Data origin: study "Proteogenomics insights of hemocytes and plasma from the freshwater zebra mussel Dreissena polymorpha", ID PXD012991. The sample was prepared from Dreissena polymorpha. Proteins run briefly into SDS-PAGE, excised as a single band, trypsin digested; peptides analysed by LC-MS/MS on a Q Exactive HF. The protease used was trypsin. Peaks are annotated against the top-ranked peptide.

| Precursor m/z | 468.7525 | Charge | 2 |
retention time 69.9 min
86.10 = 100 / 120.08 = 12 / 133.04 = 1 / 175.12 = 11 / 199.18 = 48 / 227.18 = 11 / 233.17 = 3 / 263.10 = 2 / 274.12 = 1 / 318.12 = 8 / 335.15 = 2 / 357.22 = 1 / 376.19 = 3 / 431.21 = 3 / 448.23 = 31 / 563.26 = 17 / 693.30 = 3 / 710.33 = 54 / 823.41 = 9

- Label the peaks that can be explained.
  - y1 +R, 175.12
- y2 +C[Carbamidomethyl], 335.15
- y3 +L, 448.23
- y4 +D, 563.26
- y5 +F, 710.33
- y6 +L, 823.41
- b2 +LL, 227.18
- y2-NH3, 318.12
- y3-NH3, 431.21
- y5-NH3, 693.30
- a2, 199.18
- int(FD), 263.10
- int(LC[Carbamidomethyl]), 274.12
- int(LFD), 376.19
- immonium L/I, 86.10
- immonium F, 120.08
- immonium C(cam), 133.04

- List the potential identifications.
  LLFDLC[Carbamidomethyl]R
Estimated probability: 99%

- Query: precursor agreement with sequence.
  The calculated value is m/z 468.7522, and the resulting error is +0.6 ppm.

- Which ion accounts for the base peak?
  That's immonium L/I at m/z 86.10, in other words the immonium ion of leucine or isoleucine.

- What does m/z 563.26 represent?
  The peak at m/z 563.26 comes from y4, that is, the last 4 residues (DLCR), charge 1+.

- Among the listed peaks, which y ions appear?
  y1, y2, y3, y4, y5 and y6.